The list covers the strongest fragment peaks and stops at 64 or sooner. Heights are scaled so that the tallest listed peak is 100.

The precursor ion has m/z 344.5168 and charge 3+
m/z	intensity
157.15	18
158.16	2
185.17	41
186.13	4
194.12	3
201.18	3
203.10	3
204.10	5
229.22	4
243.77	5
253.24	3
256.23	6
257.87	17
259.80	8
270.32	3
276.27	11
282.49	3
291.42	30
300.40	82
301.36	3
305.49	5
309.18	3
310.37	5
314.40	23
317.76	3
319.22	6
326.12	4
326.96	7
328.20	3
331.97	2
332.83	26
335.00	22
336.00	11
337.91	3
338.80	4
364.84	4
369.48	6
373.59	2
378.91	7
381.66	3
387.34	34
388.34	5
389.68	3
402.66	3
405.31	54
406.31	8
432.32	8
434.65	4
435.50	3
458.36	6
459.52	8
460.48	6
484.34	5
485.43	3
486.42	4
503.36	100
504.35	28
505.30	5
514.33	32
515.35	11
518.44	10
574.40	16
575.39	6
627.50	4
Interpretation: LRDEIEEK 95%
Modifications: none; Elemental formula: C43H74N12O17; Theoretical neutral mass: 1030.5295 Da; Mass error: -0.9 ppm; Matched intensity: 24%; Order taken from the database: L1-R2, D3-E4, E7-K8
Interpreted peaks: 257.87 b4++; 259.80 y4++; 270.32 b2+; 276.27 y2+; 314.40 b5++; 405.31 y3+; 406.31 y3+ M+1; 514.33 b4+; 515.35 b4+ M+1; 518.44 y4+; 627.50 b5+

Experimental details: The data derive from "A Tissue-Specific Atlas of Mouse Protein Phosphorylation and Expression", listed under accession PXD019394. The biological material was derived from Mus musculus. Sample details: run type: fraction series; material: brain; extract: whole proteome, in-gel tryptic digest; fraction: 4. Proteolysis was carried out with trypsin. Fragmentation by CID; spectra measured on LTQ Orbitrap. Fragment m/z values are accurate only to about 0.5.